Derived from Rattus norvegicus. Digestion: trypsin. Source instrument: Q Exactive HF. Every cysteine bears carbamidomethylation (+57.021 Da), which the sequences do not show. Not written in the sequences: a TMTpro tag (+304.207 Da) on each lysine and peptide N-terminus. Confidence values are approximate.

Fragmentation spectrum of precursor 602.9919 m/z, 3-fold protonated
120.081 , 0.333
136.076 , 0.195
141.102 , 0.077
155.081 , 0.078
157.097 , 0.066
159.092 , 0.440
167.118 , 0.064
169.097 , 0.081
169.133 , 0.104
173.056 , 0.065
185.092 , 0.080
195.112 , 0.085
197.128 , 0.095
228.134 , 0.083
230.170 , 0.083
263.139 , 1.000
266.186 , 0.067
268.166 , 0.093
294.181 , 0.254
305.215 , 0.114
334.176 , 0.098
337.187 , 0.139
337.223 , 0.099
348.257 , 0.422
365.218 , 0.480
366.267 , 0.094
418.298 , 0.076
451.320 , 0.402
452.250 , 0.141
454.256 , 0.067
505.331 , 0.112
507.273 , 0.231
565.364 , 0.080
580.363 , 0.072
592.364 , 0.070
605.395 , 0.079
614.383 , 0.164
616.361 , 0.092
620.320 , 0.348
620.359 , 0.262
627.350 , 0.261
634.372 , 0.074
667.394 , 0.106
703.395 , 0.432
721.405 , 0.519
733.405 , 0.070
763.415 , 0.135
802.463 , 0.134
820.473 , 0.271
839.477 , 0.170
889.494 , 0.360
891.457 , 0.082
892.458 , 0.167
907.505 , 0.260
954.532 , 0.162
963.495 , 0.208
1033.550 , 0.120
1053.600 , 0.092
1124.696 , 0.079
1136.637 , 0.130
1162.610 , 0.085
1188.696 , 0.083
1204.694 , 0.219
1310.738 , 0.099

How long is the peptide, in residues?
Length: 14 residues.

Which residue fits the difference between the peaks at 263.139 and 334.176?
gap=71.037; residue=alanine (A); residue mass=71.037

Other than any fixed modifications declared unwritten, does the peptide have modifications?
Negative.

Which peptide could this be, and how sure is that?
DSLTVSWSPPVAPF [0.99]

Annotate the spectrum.
Imm-F at 120.081, int AP-28 at 141.102, int SP-28 at 157.097, Imm-W at 159.092, int PP-28 at 167.118, int AP at 169.097, int PV-28 at 169.133, int SP at 185.092, int PP at 195.112, int PV at 197.128, y2 at 263.139, int PVA at 268.166, int PPV at 294.181, cleaved tag at 305.215, y3 at 334.176, int PPVA at 365.218, b2 at 507.273, a3 at 592.364, b3 at 620.359, y6 at 627.350, b4-18 at 703.395, b4 at 721.405, b5-18 at 802.463, b5 at 820.473, b6-18 at 889.494, b6 at 907.505, b8-18 at 1162.610

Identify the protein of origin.
Tenascin-R (Tnr, Q05546), residues 877 to 890.

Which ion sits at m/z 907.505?
The signal at m/z 907.505 corresponds to b6, namely the first 6 residues (DSLTVS), charge 1+.